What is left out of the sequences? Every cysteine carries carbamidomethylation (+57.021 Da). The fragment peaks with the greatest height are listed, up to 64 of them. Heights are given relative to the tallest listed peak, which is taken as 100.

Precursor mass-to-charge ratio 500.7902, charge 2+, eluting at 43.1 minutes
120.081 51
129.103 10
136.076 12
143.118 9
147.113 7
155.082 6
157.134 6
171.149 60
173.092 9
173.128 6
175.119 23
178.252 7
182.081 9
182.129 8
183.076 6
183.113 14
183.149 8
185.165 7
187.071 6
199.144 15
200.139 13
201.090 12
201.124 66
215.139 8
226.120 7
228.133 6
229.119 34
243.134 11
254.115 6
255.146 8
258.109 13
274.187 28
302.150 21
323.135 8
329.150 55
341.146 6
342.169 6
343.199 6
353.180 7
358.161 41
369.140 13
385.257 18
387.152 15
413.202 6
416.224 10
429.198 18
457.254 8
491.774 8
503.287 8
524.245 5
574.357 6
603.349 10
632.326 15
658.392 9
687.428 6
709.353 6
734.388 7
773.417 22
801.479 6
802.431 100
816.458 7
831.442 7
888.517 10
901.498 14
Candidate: VVGIENLEK, 0.99
Share of listed intensity explained: 23%; Bond coverage: 5 of 8; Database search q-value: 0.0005; Precursor neutral mass: 999.566 Da
Interpreted peaks: 147.113 is y1, 503.287 is y4, 632.326 is y5, 802.431 is y7, 901.498 is y8, 199.144 is b2, 129.103 is y1-H2O, 171.149 is a2

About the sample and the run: Taxon: Moorella thermoacetica ATCC 39073. Proteomics of the Moorella thermoacetica-CdS photosynthetic biohybrid system, aiming to clarify electron transport, CO2 fixation and energy production. Sample conditions: strain: ATCC 39073. The proteins underwent trypsin digestion. Tandem mass spectra were obtained on Orbitrap Fusion Lumos by means of HCD fragmentation.